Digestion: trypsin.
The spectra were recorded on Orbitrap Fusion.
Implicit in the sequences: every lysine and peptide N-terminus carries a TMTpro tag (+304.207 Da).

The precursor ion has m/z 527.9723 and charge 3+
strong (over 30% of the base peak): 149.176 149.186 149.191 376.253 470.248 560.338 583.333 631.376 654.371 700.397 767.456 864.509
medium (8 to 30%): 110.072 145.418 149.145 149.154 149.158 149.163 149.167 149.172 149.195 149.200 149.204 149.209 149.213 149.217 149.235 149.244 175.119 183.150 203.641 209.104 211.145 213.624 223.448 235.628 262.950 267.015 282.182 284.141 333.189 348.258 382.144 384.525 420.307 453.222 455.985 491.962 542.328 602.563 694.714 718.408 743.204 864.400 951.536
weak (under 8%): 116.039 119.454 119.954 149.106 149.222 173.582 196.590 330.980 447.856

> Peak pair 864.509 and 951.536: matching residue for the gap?
Observed difference: 87.027. Matching residue: serine (S). Residue mass: 87.032.

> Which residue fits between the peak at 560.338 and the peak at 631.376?
The gap is 71.038, which matches alanine (A), residue mass 71.037.

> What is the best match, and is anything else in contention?
#1 APSASPLAIHASR (very high, 99%)

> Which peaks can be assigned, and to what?
mz,ion
175.119,y1
333.189,y3
470.248,y4
235.628,y4(2+)
583.333,y5
654.371,y6
767.456,y7
864.509,y8
951.536,y9
376.253,b1
560.338,b3
631.376,b4
718.408,b5
453.222,y4-17
542.328,b3-18
700.397,b5-18
348.258,a1
183.150,internal PL-28
209.104,internal HA
211.145,internal PL
282.182,internal PLA
110.072,immonium H

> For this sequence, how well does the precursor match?
We calculate m/z 527.9726, so the error is -0.5 ppm.